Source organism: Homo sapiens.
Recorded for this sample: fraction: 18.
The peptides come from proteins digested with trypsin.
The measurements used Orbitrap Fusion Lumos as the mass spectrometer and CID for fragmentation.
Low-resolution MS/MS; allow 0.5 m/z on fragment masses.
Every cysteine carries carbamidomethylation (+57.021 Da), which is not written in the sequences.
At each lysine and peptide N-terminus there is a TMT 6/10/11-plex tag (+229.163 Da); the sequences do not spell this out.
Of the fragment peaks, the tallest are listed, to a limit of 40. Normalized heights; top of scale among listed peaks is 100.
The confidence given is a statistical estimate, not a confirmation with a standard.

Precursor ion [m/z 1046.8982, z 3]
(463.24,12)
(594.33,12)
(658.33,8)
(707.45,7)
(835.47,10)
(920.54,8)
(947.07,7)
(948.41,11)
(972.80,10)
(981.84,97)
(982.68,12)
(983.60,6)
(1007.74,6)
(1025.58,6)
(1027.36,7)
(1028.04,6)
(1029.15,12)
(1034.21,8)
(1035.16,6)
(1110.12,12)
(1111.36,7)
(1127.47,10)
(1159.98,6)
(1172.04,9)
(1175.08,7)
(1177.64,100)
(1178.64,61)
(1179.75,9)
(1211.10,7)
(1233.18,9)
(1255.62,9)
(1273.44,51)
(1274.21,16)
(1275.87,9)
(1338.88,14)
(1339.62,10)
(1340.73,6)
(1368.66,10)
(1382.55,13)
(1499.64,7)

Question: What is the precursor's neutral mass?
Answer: 3137.673 Da, the result of (m/z minus 1.00728) times 3.

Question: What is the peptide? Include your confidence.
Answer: NTNVYVSGLPPDITVDEFIQLMSK
Posterior probability: 99%

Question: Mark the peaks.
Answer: y2 (463.24) | y3 (594.33) | y4 (707.45) | y5 (835.47) | y6 (948.41) | y9 (1339.62) | y15(2+) (981.84) | y18(2+) (1110.12) | y19(2+) (1159.98) | b4 (658.33) | b6 (920.54) | b9 (1177.64) | b21(2+) (1273.44) | b23(2+) (1382.55) | y16-H2O(2+) (1029.15) | b22(2+) or y22-H2O(2+) (1338.88) | b9 13C (1178.64) | y9 13C (1340.73)